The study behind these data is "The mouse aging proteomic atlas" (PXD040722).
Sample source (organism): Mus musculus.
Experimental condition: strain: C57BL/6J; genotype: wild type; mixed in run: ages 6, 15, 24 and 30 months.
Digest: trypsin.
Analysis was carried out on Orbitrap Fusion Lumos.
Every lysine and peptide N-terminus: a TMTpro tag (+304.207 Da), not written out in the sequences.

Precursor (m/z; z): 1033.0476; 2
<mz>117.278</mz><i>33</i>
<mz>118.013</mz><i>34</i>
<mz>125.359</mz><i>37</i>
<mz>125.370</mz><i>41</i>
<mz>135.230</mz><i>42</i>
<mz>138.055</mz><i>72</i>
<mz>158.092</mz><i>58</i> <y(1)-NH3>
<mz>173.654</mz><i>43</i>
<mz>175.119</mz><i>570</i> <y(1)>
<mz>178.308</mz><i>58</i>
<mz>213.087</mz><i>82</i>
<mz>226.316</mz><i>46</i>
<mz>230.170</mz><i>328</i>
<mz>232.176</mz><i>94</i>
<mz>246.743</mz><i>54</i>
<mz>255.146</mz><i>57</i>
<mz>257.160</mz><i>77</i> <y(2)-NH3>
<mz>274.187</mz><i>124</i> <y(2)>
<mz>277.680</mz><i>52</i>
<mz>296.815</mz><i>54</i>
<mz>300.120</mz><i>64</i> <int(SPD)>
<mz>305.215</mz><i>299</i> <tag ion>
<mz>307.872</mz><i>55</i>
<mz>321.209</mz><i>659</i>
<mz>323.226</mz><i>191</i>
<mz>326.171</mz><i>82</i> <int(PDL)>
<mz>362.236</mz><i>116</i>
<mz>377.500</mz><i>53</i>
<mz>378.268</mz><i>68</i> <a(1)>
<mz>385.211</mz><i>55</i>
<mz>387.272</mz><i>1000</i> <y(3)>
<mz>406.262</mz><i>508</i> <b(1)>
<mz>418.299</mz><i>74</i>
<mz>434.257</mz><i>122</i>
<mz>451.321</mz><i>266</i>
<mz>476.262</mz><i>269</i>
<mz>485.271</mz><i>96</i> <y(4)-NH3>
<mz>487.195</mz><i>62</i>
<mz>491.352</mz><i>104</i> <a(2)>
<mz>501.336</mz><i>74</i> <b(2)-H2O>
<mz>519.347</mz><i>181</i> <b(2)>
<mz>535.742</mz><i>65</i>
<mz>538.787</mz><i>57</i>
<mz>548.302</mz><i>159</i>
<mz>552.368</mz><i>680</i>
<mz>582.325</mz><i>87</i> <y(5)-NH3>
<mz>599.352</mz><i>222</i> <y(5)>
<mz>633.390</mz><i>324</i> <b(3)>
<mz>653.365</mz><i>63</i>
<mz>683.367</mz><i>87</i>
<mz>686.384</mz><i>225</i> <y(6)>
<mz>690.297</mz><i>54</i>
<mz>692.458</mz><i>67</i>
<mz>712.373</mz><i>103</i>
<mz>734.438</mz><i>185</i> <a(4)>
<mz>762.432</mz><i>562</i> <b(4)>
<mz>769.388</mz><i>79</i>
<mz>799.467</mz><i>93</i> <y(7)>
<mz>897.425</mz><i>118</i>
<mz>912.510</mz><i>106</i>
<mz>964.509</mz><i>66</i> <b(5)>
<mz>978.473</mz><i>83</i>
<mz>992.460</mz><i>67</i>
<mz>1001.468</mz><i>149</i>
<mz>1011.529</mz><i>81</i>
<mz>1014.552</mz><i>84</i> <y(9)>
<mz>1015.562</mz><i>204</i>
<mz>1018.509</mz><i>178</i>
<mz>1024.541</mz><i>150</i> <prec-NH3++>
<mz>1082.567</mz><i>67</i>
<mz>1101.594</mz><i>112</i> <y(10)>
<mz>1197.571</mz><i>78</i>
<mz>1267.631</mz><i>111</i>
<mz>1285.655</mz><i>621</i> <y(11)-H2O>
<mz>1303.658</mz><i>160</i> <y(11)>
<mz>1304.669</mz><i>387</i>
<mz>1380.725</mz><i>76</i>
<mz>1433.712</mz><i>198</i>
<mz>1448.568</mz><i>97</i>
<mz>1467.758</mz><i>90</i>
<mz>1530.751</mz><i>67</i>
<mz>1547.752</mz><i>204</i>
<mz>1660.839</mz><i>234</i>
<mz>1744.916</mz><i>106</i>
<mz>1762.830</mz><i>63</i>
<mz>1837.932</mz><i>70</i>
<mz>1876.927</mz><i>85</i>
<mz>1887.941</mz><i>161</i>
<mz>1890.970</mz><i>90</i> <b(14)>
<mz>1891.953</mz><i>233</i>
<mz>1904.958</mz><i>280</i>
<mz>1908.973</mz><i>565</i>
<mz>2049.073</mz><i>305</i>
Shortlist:
  TLNEW[Oxidation]SSQISPDLVR (prob. 0.90)
Mods: oxidation on W5 | Molecular formula: C84[13C]7H146N22[15N]2O30 | Explained intensity: 41% | Cleavages seen: 12 of 14 | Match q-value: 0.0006 | Protein's organism: Mus musculus | Neutral mass: 2064.081 Da | Order not shown by the fragments: S7-Q8, P11-D12